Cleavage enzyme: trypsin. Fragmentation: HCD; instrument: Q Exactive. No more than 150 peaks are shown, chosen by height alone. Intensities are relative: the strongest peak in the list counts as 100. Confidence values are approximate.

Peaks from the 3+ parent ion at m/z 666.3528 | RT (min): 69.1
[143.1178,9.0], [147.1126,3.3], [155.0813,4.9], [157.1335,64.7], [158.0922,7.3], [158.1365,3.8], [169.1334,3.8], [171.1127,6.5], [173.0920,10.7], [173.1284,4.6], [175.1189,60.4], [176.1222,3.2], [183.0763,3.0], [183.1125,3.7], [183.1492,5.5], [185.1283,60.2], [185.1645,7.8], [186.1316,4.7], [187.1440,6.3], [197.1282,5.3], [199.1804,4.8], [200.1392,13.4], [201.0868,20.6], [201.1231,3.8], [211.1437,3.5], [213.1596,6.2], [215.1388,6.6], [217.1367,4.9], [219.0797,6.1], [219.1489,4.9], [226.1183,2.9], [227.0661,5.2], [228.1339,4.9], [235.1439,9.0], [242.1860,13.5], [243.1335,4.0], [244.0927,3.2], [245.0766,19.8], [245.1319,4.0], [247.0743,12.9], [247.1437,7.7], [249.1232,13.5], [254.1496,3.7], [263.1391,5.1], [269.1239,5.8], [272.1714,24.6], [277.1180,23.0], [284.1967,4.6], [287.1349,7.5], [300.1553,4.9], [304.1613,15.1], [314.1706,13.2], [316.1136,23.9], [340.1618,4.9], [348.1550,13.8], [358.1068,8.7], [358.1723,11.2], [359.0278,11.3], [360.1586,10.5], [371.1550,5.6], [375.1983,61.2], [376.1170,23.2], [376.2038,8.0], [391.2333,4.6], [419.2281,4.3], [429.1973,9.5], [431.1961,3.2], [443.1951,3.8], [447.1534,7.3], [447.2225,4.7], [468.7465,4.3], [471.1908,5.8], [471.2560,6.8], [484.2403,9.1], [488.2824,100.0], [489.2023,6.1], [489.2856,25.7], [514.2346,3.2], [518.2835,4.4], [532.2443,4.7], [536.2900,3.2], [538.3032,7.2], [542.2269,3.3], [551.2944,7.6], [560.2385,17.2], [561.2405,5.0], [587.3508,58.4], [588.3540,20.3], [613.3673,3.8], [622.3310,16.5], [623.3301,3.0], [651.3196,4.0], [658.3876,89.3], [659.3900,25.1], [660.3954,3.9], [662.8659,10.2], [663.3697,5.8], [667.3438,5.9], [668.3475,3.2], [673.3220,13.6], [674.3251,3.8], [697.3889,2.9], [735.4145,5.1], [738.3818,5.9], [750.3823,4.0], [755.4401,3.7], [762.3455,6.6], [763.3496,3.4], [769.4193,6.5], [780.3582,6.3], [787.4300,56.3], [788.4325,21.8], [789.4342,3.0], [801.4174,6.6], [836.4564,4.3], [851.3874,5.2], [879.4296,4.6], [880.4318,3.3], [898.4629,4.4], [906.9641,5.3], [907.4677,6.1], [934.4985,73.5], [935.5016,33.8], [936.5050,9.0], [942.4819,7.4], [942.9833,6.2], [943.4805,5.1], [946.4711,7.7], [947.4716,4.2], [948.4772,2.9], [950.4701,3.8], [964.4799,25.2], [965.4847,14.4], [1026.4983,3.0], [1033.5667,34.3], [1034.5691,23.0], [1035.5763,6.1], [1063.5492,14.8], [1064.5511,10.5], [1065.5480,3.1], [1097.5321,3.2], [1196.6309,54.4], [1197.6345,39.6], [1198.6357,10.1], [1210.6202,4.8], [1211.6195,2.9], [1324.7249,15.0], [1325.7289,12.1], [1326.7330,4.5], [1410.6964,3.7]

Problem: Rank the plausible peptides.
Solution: LAEDMLKYVFEAVLAER
Conf.: very strong, 99%

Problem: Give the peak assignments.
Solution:
  143.12 internal AV-CO
  157.13 a2+
  158.09 y1-NH3+
  158.14 a2+ isotope
  171.11 internal AV
  173.09 internal AE-CO
  175.12 y1+
  176.12 y1+ isotope
  183.08 internal AE-H2O
  185.13 b2+
  185.16 internal VL-CO
  186.13 b2+ isotope
  201.09 internal AE
  213.16 internal VL
  217.14 internal ML-CO
  219.08 internal DM-CO
  219.15 internal VF-CO
  227.07 internal ED-H2O
  235.14 internal YV-CO
  242.19 internal LK
  245.08 internal ED
  245.13 internal ML
  247.07 internal DM
  247.14 internal VF
  249.12 internal FE-CO
  263.14 internal YV
  277.12 internal FE
  284.20 internal AVL
  287.13 y2-NH3+
  300.16 internal EAV
  304.16 y2+
  314.17 b3+
  316.11 internal AED
  348.16 internal FEA
  358.11 internal EDM-H2O
  358.17 y3-NH3+
  360.16 internal DML
  375.20 y3+
  376.12 internal EDM
  376.20 y3+ isotope
  391.23 internal KYV
  429.20 b4+
  447.15 internal AEDM
  447.22 internal VFEA
  471.26 y4-NH3+
  488.28 y4+
  489.20 internal EDML
  489.29 y4+ isotope
  532.24 a5+
  536.29 internal MLKY
  538.30 internal KYVF
  542.23 b5-H2O+
  560.24 b5+
  561.24 b5+ isotope
  587.35 y5+
  588.35 y5+ isotope
  658.39 y6+
  659.39 y6+ isotope
  660.40 y6+ 2nd isotope
  662.87 y11++
  663.37 y11++ isotope
  673.32 b6+
  674.33 b6+ isotope
  769.42 y7-H2O+
  787.43 y7+
  788.43 y7+ isotope
  789.43 y7+ 2nd isotope
  801.42 b7+
  906.96 y15++
  907.47 y15++ isotope
  934.50 y8+
  935.50 y8+ isotope
  936.51 y8+ 2nd isotope
  942.48 y16++
  942.98 y16++ isotope
  943.48 y16++ 2nd isotope
  946.47 b8-H2O+
  947.47 b8-H2O+ isotope
  948.48 b8-H2O+ 2nd isotope
  964.48 b8+
  965.48 b8+ isotope
  1033.57 y9+
  1034.57 y9+ isotope
  1035.58 y9+ 2nd isotope
  1063.55 b9+
  1064.55 b9+ isotope
  1065.55 b9+ 2nd isotope
  1196.63 y10+
  1197.63 y10+ isotope
  1198.64 y10+ 2nd isotope
  1210.62 b10+
  1211.62 b10+ isotope
  1324.72 y11+
  1325.73 y11+ isotope
  1326.73 y11+ 2nd isotope
  1410.70 b12+

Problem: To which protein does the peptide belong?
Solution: Asparagine--tRNA ligase (asnS, B6EKD0), residues 265 to 281.

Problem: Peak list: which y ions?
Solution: y1, y2, y3, y4, y5, y6, y7, y8, y9, y10, y11, y15 and y16.

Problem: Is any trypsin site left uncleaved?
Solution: Cleavage did not occur after K7; the total is 1.

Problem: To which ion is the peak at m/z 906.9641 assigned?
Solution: The peak at m/z 906.9641 belongs to y15++, i.e. the last 15 residues (EDMLKYVFEAVLAER), charge 2+.